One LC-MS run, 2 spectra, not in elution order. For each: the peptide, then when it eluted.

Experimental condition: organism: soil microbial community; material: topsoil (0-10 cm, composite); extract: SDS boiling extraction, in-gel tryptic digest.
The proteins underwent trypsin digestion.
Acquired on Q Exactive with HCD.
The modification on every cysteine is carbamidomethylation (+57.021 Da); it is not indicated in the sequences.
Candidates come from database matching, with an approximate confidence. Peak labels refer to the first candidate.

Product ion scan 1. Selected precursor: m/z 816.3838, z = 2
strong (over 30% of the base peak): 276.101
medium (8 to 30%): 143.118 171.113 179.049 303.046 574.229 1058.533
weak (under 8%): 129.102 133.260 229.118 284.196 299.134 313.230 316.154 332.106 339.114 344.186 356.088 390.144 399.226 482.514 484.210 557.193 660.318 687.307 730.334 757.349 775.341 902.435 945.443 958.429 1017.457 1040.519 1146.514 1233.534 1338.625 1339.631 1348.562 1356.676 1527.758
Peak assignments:
m/z 179.049: y1
m/z 276.101: y2
m/z 390.144: y3
m/z 574.229: y5
m/z 687.307: y6
m/z 902.435: y8
m/z 1017.457: y9
m/z 1146.514: y10
m/z 1233.534: y11
m/z 1348.562: y12
m/z 171.113: b2
m/z 284.196: b3
m/z 399.226: b4
m/z 730.334: b7
m/z 945.443: b9
m/z 1058.533: b10
m/z 1356.676: b13
m/z 557.193: y5-NH3
m/z 1040.519: b10-H2O
m/z 1339.631: b13-NH3
m/z 143.118: a2
m/z 229.118: internal-LD
m/z 299.134: internal-PSN
m/z 332.106: internal-DSE
Leading candidate: GLLDSEDSKLPSNPC, probability 99%
Retention time: 59.7 min

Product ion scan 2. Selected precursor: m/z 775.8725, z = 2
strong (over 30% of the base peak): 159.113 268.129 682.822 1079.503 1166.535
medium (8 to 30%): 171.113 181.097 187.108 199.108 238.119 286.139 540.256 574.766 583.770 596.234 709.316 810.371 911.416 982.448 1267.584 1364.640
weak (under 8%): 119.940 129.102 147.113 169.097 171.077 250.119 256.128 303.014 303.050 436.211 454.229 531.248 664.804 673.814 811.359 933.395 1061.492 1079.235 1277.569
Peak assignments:
m/z 147.113: y1
m/z 596.234: y5
m/z 709.316: y6
m/z 810.371: y7
m/z 911.416: y8
m/z 982.448: y9
m/z 1079.503: y10
m/z 540.256: y10²⁺
m/z 1166.535: y11
m/z 583.770: y11²⁺
m/z 1267.584: y12
m/z 1364.640: y13
m/z 682.822: y13²⁺
m/z 187.108: b2
m/z 129.102: y1-H2O
m/z 1061.492: y10-H2O
m/z 531.248: y10-H2O²⁺
m/z 574.766: y11-H2O²⁺
m/z 673.814: y13-H2O²⁺
m/z 169.097: b2-H2O
m/z 454.229: b5-H2O
m/z 159.113: a2
m/z 171.113: internal-PT-CO
m/z 181.097: internal-PT-H2O
m/z 199.108: internal-PT
m/z 238.119: internal-SPA-H2O
m/z 256.128: internal-SPA
m/z 268.129: internal-PTS-H2O
m/z 286.139: internal-PTS
Leading candidate: SVPTSPATTICSSDK, probability 99%
Retention time: 36.2 min